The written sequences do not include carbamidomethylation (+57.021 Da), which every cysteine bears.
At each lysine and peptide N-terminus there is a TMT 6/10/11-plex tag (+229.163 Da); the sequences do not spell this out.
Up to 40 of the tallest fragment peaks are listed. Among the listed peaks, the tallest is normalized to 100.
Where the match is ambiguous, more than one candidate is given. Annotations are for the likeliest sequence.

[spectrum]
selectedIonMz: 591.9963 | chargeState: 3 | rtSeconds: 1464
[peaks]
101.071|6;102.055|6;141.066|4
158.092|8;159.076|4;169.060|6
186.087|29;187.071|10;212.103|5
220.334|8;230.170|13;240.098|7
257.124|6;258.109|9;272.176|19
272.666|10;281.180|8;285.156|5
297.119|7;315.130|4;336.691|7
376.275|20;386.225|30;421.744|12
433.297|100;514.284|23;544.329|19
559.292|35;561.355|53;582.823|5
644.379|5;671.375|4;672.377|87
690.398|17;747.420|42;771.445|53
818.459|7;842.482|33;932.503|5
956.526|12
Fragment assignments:
- 101.07: Imm-Q
- 102.06: Imm-E
- 158.09: internal AN-CO
- 159.08: internal GE-CO
- 169.06: internal GE-H2O
- 186.09: internal AN
- 187.07: internal GE
- 230.17: tag ion
- 240.10: internal EQ-H2O
- 257.12: internal ANA
- 258.11: internal EQ
- 272.67: y3-NH3++
- 281.18: y3++
- 285.16: internal VAN
- 297.12: internal GEQ-H2O
- 315.13: internal GEQ
- 376.28: y1
- 433.30: y2
- 544.33: y3-NH3
- 559.29: b3
- 561.36: y3
- 644.38: a4
- 672.38: b4
- 690.40: y4
- 747.42: y5
- 771.45: b5
- 818.46: y6
- 842.48: b6
- 932.50: y7
- 956.53: b7
Sequences that fit:
* EAEIVANAGEQGK: 0.99
Formula: C70[13C]8H130N18[15N]2O26; Monoisotopic mass: 1772.9674 Da; Precursor mass error: -0.2 ppm; Share of listed intensity explained: 84%; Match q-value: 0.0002; Source protein: Protein translocase subunit SecA (secA, A0A6P1ZP92); Protein's organism: Oceanidesulfovibrio marinus; Observed mass: 1772.967 Da

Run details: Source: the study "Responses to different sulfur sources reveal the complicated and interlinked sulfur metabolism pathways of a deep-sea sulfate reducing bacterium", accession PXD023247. Sample organism: Oceanidesulfovibrio marinus. Conditions of this sample: run type: fraction series; strain: CS1; material: cells. Protease for the digest: trypsin. How were the spectra acquired? On Q Exactive Plus, using HCD.